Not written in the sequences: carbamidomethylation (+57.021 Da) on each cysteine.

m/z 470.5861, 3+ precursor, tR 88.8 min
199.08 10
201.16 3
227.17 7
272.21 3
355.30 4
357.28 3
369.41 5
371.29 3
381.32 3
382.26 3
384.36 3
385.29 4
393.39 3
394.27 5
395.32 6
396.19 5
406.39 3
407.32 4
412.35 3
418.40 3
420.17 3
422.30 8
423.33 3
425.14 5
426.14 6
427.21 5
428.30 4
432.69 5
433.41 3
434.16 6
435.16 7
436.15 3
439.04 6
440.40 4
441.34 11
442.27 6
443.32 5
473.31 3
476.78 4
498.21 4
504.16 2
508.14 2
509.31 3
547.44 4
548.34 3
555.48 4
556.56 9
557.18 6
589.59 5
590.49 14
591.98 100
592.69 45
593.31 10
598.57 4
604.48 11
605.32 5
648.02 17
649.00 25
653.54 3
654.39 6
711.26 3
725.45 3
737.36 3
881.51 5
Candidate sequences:
- ILACAPLYHWR[Label:13C(6)15N(4)] (almost certain, 99%)
Mods: a heavy SILAC label on R11
Molecular formula: C60[13C]6H98N14[15N]4O14S
Backbone bonds with an ion: 5 of 10
Source protein: Integrin alpha-V (ITGAV, P06756)
Location: 135-145
Protein's organism: Homo sapiens
Order not shown by the fragments: C4-A5, P6-H9, W10-R11
Fragment matches:
| m/z | ion |
|---|---|
| 199.08 | a2 |
| 227.17 | b2 |
| 371.29 | y2 |
| 441.34 | y6 2+ |
| 556.56 | y8 2+ |
| 591.98 | y9 2+ |
| 604.48 | b10-H2O 2+ |
| 649.00 | y10 2+ |
| 881.51 | y6 |

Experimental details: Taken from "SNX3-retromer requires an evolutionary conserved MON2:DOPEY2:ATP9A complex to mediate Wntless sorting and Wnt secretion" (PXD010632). Sample from Homo sapiens. Sample details: strain: RPE-1; material: cell lysate; extract: GFP nanotrap immunoprecipitation; silac channels: GFP (light), GFP-SNX3 (medium), GFP-SNX12 (heavy). Digest: trypsin. MS instrument: LTQ Orbitrap Velos | fragmentation: CID. Fragment masses are of low resolution, good to about 0.5 m/z.